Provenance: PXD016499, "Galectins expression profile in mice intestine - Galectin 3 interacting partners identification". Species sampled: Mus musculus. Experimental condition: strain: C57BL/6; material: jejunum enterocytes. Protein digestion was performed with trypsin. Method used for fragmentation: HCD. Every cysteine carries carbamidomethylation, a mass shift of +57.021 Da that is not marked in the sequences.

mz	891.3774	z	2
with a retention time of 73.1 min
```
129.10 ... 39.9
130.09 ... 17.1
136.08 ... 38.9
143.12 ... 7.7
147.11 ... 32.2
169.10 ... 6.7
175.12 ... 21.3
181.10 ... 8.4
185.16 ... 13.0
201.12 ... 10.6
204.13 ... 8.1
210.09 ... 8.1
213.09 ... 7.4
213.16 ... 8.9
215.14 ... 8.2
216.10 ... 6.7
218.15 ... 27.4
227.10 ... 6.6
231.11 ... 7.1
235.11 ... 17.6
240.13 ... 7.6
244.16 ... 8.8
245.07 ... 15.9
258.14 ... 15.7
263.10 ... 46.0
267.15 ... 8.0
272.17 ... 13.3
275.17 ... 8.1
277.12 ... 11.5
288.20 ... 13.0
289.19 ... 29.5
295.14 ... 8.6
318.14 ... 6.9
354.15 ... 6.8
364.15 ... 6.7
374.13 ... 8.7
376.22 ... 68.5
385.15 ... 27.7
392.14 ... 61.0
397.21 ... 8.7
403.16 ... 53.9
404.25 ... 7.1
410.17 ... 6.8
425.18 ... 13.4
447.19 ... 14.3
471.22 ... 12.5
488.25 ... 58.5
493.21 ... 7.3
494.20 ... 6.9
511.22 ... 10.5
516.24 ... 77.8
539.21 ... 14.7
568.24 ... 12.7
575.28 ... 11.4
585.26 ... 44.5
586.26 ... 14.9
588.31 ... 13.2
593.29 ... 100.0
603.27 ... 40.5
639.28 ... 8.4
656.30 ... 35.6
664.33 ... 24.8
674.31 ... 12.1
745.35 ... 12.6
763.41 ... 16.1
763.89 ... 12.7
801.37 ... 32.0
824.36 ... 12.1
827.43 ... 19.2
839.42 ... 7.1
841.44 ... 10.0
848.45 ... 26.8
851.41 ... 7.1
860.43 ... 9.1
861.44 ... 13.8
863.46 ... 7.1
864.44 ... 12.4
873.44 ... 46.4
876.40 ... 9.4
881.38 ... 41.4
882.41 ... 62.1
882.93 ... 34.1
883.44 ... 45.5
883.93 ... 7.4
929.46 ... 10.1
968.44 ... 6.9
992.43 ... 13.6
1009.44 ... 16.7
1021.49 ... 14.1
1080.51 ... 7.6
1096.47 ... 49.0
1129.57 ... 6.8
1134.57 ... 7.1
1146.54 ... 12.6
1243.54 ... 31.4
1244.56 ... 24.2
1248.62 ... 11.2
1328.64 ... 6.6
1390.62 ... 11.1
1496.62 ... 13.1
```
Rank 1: FDEFFSQGCAPGYEK (99%)
PTMs: only the fixed ones | Formula: C81H108N18O26S | Cleavages seen: 10 of 14 | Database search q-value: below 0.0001 | Measured neutral mass: 1780.740 Da | Order not shown by the fragments: F1-D2, P11-E14
Ion assignments:
* 129.10 = y_1-H2O
* 130.09 = y_1-NH3
* 136.08 = imm(Y)
* 147.11 = y_1
* 235.11 = a_2
* 258.14 = y_2-H2O
* 263.10 = b_2
* 318.14 = int(PGY)
* 364.15 = a_3
* 374.13 = b_3-H2O
* 392.14 = b_3
* 447.19 = int(PGYE)
* 511.22 = a_4
* 539.21 = b_4
* 575.28 = y_5-H2O
* 593.29 = y_5
* 664.33 = y_6
* 824.36 = y_7
* 881.38 = y_8
* 1009.44 = y_9
* 1096.47 = y_10
* 1243.54 = y_11
* 1390.62 = y_12